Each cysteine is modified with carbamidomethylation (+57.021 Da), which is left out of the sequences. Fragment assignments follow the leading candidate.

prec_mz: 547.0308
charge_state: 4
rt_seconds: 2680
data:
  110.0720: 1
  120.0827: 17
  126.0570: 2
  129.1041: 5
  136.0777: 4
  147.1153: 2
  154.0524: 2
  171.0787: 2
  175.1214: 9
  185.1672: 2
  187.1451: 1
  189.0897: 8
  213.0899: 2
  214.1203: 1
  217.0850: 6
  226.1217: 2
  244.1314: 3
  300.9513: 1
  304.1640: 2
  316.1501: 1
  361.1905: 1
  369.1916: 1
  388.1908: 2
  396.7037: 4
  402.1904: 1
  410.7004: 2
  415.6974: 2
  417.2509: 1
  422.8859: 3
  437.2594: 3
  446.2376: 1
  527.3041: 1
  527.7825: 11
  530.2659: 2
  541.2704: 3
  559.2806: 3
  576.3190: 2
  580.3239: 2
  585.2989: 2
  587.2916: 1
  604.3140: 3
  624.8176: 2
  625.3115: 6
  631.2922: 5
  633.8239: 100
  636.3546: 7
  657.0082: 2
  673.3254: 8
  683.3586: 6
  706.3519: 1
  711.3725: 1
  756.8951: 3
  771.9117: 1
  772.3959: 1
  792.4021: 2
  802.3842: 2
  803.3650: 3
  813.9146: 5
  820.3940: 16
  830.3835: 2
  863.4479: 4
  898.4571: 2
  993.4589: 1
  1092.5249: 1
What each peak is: immonium F (120.0827); immonium Y (136.0777); y1 (175.1214); a2 (189.0897); PD internal (213.0899); VN internal (214.1203); b2 (217.0850); DK internal (244.1314); VNF internal (361.1905); PDR internal (369.1916); b7-NH3^2 (402.1904); b7^2 (410.7004); y10^3 (422.8859); y3 (437.2594); y8^2 (527.7825); b5-H2O (541.2704); b5 (559.2806); y9^2 (585.2989); y10-H2O^2 (624.8176); y10-NH3^2 (625.3115); PDRFD internal (631.2922); y10^2 (633.8239); y5 (636.3546); y16^3 (657.0082); b6 (673.3254); y11^2 (683.3586); y12^2 (756.8951); a7 (792.4021); b7-H2O (802.3842); b7-NH3 (803.3650); y13^2 (813.9146); b7 (820.3940); y14^2 (863.4479); y7 (898.4571)
Best match: SEDKVNFVPDRFDAQYVR
Posterior probability: 99%
Modifications: none; Calculated monoisotopic mass: 2184.0600 Da; Precursor error: +15.6 ppm; Backbone bonds with an ion: 12 of 17; Protein: Valine--tRNA ligase (valS, A0A291C1F8); Position in protein: 381-398

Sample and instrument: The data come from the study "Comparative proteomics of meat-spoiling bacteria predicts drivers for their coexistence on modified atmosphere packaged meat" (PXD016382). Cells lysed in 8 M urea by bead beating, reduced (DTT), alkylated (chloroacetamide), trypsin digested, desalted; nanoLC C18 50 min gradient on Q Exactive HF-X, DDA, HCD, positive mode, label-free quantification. Sample conditions: material: bacterial cells; medium: meat simulation medium; time: exponential growth phase. Proteins were digested with trypsin. Recorded with HCD fragmentation (instrument: Q Exactive HF-X).